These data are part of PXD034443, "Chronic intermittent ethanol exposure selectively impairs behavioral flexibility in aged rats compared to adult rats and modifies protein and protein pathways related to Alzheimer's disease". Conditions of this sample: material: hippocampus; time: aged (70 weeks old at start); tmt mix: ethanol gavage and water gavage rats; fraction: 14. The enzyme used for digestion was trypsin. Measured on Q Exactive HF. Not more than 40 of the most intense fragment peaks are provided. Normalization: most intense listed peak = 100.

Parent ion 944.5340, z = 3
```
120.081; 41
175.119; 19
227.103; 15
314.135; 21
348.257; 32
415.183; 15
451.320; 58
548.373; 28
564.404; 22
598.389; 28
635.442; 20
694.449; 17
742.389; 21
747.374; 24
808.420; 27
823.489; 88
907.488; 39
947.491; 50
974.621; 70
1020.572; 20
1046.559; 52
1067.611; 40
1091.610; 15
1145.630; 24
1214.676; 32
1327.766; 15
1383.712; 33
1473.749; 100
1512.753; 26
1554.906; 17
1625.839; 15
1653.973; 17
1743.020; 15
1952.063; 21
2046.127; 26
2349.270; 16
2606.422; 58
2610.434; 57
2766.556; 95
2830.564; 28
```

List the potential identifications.
- (tmtpro)-YILEPFFIQC(cam)EIPELAIK(tmtpro) - almost certain, 99%

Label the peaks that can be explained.
451.320 y1+
564.404 y2+
635.442 y3+
974.621 y6+
694.449 b3+
823.489 b4+
1067.611 b6+
1214.676 b7+
1327.766 b8+
120.081 imm(F)

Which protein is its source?
Solute carrier family 7 member 11 (Slc7a11, A0ABK0LY33), residues 184 to 201 (not unique: other genes encoding it, 1).

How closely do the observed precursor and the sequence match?
Error in ppm: -1.4 (calculated m/z 944.5353).